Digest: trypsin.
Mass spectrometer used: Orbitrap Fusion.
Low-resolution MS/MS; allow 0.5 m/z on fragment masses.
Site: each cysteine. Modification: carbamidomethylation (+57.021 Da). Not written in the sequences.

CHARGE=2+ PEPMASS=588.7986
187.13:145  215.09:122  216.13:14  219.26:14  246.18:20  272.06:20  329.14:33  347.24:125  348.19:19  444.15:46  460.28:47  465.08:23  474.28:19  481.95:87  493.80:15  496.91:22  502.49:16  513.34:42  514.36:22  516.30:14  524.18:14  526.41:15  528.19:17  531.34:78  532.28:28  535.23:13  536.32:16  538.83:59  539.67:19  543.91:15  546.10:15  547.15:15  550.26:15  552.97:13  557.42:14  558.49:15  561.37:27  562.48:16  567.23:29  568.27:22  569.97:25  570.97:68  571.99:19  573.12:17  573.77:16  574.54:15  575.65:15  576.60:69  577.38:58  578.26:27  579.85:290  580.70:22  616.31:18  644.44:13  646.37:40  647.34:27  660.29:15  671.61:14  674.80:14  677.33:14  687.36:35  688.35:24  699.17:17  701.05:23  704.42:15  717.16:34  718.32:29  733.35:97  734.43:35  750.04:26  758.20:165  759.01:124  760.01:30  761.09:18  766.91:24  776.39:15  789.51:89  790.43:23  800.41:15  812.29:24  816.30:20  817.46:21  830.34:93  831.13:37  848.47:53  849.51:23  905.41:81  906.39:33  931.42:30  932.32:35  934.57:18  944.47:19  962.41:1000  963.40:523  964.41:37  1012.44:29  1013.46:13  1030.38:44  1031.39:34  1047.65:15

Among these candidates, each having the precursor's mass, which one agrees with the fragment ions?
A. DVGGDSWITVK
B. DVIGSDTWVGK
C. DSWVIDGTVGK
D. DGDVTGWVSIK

Option A. In terms of matched b and y ions, the counts are 18 for A, 7 for B, 3 for C and 6 for D.

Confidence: confident, 99%
Ions assigned: 347.24 y3, 460.28 y4, 646.37 y5, 733.35 y6, 848.47 y7, 905.41 y8, 962.41 y9, 481.95 y9²⁺, 215.09 b2, 329.14 b4, 444.15 b5, 830.34 b8, 931.42 b9, 1030.38 b10, 812.29 b8-H2O, 1012.44 b10-H2O, 187.13 a2, 579.85 precursor-H2O²⁺, 734.43 y6 isotope, 849.51 y7 isotope, 906.39 y8 isotope, 963.40 y9 isotope, 1013.46 b10-H2O isotope, 1031.39 b10 isotope